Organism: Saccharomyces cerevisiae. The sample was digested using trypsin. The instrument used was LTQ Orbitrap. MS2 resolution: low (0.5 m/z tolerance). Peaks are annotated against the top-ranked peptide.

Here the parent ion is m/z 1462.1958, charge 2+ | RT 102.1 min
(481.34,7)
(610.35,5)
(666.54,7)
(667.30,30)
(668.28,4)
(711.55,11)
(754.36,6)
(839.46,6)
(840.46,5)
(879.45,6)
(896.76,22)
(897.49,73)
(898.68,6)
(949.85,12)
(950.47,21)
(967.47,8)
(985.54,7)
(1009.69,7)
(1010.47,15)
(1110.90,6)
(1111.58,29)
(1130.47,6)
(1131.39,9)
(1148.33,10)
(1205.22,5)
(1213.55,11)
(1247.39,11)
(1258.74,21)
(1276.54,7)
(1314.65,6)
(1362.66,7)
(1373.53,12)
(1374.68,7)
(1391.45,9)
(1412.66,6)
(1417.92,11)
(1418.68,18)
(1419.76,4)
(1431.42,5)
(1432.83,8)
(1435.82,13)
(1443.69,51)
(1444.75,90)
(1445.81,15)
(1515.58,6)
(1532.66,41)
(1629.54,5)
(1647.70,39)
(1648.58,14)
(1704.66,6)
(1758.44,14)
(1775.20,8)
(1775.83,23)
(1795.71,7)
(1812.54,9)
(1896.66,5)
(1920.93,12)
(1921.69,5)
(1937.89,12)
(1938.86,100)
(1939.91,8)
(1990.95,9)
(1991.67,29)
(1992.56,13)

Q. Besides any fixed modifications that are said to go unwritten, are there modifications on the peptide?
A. Yes: carbamidomethylation on C14 and a heavy SILAC label on K26.

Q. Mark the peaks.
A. 610.35 y6, 711.55 y7 +T, 840.46 y8 +E, 897.49 y9 +G, 1010.47 y10 +I, 1111.58 y11 +T, 1258.74 y12 +F, 1418.68 y13 +C(cam), 1532.66 y14 +N, 1647.70 y15 +D, 1775.83 y16 +Q, 1938.86 y17 +Y, 1213.55 y21^2+, 1362.66 y24^2+ +GQI, 985.54 b9, 1276.54 b11 +YQ, 1391.45 b12 +D, 879.45 y9-H2O, 1920.93 y17-H2O, 481.34 b5-NH3, 667.30 b6-NH3, 754.36 b7-NH3, 967.47 b9-H2O, 1130.47 b10-H2O, 1131.39 b10-NH3, 1373.53 b12-H2O, 1795.71 b15-NH3, 1896.66 b16-NH3, 668.28 b6-NH3 iso1, 898.68 y9 iso1, 1419.76 y13 iso1, 1648.58 y15 iso1, 1939.91 y17 iso1

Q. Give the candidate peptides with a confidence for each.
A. QAGQIWSTIYQDNC(cam)FTIGETGESLAK(+6)
Confidence: 99%